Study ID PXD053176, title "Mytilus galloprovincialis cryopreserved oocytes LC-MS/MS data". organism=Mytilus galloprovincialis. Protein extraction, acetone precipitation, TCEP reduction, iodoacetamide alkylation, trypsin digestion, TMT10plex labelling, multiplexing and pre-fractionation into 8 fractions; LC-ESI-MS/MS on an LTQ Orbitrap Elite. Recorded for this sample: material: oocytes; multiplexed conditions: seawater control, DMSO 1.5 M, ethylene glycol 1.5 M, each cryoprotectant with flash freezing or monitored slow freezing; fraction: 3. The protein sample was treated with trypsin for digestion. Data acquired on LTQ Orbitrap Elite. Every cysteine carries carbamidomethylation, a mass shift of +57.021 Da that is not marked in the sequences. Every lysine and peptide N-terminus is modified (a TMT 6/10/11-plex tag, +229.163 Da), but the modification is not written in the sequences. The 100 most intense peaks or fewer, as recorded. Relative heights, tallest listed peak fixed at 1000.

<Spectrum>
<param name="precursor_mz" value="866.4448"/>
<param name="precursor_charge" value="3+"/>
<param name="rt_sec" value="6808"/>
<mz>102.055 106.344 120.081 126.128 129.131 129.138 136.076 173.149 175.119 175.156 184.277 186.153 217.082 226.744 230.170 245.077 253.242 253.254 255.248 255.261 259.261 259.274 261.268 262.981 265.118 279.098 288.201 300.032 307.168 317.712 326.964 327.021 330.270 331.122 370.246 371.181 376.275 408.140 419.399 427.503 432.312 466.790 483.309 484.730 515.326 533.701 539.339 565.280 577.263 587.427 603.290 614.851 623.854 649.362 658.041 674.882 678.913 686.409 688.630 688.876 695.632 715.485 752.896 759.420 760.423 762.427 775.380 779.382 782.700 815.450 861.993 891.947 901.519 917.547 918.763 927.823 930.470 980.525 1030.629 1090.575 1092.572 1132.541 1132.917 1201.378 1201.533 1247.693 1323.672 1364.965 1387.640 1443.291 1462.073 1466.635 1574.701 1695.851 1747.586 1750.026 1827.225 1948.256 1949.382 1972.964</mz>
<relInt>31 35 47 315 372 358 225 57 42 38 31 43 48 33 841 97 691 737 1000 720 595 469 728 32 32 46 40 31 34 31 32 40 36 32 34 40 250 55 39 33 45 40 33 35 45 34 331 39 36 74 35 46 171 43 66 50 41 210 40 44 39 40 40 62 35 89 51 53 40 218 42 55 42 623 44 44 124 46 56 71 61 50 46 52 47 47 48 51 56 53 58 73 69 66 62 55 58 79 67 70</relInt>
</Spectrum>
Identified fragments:
376.275 → y1+
539.339 → y2+
686.409 → y3+
815.450 → y4+
930.470 → y5+
1466.635 → y9+
587.427 → b1+
715.485 → b2+
917.547 → b4+
1030.629 → b5+
623.854 → b7++
752.896 → b9++
891.947 → b11++
603.290 → y7-NH3++
614.851 → b7-H2O++
331.122 → internal-QSD
408.140 → internal-EYN[Deamidated]
102.055 → immonium E
120.081 → immonium F
136.076 → immonium Y
230.170 → cleaved tag
126.128 → reporter ion
129.131 → reporter ion
129.138 → reporter ion
Proposed peptide: KQSDITDEEYN[Deamidated]EFYK 0.99
PTMs: deamidation on N11 | Molecular formula: C108[13C]12H180N21[15N]3O39 | Calculated monoisotopic mass: 2596.3153 Da | Precursor mass error: -1.1 ppm | Bond coverage: 12 of 14 | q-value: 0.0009 | Species: Mytilus galloprovincialis | Neutral mass: 2596.313 Da